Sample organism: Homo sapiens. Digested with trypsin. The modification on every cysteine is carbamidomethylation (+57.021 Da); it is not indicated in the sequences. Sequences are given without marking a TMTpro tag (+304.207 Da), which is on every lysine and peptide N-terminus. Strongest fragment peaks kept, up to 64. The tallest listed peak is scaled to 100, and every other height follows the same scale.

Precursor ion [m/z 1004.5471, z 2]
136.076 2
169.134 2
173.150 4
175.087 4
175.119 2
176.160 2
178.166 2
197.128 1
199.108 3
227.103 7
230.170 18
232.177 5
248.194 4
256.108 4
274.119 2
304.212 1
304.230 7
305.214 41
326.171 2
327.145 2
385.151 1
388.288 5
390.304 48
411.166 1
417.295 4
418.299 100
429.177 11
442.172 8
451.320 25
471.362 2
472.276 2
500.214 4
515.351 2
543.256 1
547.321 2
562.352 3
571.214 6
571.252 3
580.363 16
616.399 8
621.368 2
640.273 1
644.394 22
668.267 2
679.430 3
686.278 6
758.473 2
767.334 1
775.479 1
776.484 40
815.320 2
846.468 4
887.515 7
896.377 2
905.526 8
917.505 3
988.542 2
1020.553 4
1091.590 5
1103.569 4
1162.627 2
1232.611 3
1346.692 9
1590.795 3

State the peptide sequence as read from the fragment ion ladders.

For precursor m/z 1004.5471 and charge 2+: neutral mass 2007.080 Da.

The y series is read from the C-terminus and starts from water plus a proton (19.018):
y1 451.320: +432.302 = K(+304.21)
y2 580.363: +129.043 = E
y3 679.430: +99.067 = V
y4 776.484: +97.054 = P
y5 905.526: +129.042 = E
y6 1020.553: +115.027 = D
y7 1091.590: +71.037 = A
y8 1162.627: +71.037 = A
y(n) 1590.795: +428.168 = residues not identified by this step
Step from the final y ion to the whole peptide (MH+): 417.29 = L/I with the terminal +304.21

The b ladder begins at 1.007 (a proton) and is read from the N-terminus:
b1 418.299: +417.292 = L/I with the terminal +304.21
b2 515.351: +97.052 = P
b3 644.394: +129.043 = E
b(n) 846.468: +202.074 = tentatively A + M, or D + S, order unknown
b(n) 917.505: +71.037 = A
b(n) 988.542: +71.037 = A
b(n) 1103.569: +115.027 = D
b(n) 1232.611: +129.042 = E

Putting the steps together: LPE<gap 202.074>AADEPVEK. This is not a full sequence. Any L could be I.

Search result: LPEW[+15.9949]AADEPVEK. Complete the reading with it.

W[+15.9949] weighs 202.074, for the gap of 202.074.
The whole peptide comes to 2007.081 Da, against 2007.080 measured.

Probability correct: 90%
What each peak is: 451.32 y1 | 580.36 y2 | 679.43 y3 | 776.48 y4 | 905.53 y5 | 1020.55 y6 | 1091.59 y7 | 1162.63 y8 | 1590.80 y11 | 418.30 b1 | 515.35 b2 | 644.39 b3 | 846.47 b4 | 917.51 b5 | 988.54 b6 | 1103.57 b7 | 1232.61 b8 | 562.35 y2-H2O | 758.47 y4-H2O | 887.52 y5-H2O | 1346.69 y9-H2O | 390.30 a1 | 616.40 a3 | 169.13 internal PV-CO | 197.13 internal PV | 199.11 internal PE-CO | 227.10 internal PE | 274.12 internal W[+15.9949]A | 326.17 internal EPV | 411.17 internal PEW[+15.9949]-H2O | 429.18 internal PEW[+15.9949] | 500.21 internal PEW[+15.9949]A | 571.25 internal PEW[+15.9949]AA | 686.28 internal PEW[+15.9949]AAD | 305.21 intact tag